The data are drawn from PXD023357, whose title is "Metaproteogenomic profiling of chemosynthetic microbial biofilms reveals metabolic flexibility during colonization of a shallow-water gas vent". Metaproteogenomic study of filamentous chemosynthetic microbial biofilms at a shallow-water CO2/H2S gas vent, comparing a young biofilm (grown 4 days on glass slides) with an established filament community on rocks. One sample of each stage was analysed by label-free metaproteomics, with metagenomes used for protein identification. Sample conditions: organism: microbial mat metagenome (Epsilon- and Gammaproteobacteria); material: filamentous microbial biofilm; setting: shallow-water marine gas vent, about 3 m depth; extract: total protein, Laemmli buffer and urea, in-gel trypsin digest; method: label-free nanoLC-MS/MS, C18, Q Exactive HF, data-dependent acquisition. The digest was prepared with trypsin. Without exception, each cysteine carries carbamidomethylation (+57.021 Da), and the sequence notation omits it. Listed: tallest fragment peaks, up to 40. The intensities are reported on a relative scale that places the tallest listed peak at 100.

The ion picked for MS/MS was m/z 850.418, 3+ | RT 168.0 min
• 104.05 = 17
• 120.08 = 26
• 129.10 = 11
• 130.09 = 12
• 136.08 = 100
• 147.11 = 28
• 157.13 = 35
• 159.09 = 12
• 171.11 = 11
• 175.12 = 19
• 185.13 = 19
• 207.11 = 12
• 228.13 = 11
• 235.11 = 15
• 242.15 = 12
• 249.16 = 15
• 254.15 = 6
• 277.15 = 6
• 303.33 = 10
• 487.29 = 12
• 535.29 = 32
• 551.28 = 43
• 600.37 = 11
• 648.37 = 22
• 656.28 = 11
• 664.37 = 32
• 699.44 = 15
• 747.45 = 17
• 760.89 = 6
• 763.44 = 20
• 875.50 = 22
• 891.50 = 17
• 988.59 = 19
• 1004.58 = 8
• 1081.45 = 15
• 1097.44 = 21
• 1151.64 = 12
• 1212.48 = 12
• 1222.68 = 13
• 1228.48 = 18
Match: AIEGYTEM[+15.9949]DAMVAYLQVLGTMVK
Reliability: 70%
Lower-ranked matches: AIEGYTEMDAM[+15.9949]VAYLQVLGTMVK (prob. 25%)
The site of the modification is ambiguous.
Observed mass: 2548.232 Da
Assigned peaks (best match): 136.08 = Imm-Y; 157.13 = a2+; 535.29 = y5+; 147.11 = y1+; 648.37 = y6+; 875.50 = y8+; 1097.44 = b10+; 185.13 = b2+; 988.59 = y9+; 1228.48 = b11+; 747.45 = y7+; 104.05 = Imm-M; 235.11 = int. AY; 249.16 = int. YL-CO; 1222.68 = y11+; 1151.64 = y10+; 242.15 = int. LQ; 207.11 = int. AY-CO; 130.09 = y1-NH3+; 129.10 = y1-H2O+; 228.13 = int. QV; 171.11 = int. VA; 277.15 = int. YL